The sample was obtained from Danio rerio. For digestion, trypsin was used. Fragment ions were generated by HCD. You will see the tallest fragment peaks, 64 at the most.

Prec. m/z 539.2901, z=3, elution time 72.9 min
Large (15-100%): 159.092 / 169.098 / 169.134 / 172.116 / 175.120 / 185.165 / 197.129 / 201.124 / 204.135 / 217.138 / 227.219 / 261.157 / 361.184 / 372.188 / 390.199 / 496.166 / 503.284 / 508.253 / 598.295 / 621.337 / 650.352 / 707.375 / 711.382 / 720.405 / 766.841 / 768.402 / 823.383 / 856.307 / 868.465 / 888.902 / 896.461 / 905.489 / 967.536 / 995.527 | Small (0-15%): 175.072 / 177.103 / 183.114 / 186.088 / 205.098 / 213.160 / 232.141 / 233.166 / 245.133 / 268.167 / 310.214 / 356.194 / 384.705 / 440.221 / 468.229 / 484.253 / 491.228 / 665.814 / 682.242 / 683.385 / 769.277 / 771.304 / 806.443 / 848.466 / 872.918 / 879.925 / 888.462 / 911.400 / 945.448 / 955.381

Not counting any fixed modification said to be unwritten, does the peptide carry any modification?
No, nothing to report.

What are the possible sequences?
RPTENLGQVLFGER [99%]

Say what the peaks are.
y1	175.120
b6++	356.194
y3	361.184
b7++	384.705
b8-NH3++	440.221
b4	484.253
y4-NH3	491.228
y4	508.253
b5	598.295
y5	621.337
a6	683.385
b6	711.382
y6	720.405
b7	768.402
y7	848.466
a8	868.465
y8-NH3	888.462
b8	896.461
y8	905.489
a9	967.536
b9	995.527

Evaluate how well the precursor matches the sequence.
We calculate m/z 539.2899, so the error is +0.4 ppm.

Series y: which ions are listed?
y1, y3, y4, y5, y6, y7 and y8.

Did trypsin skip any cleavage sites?
There are none.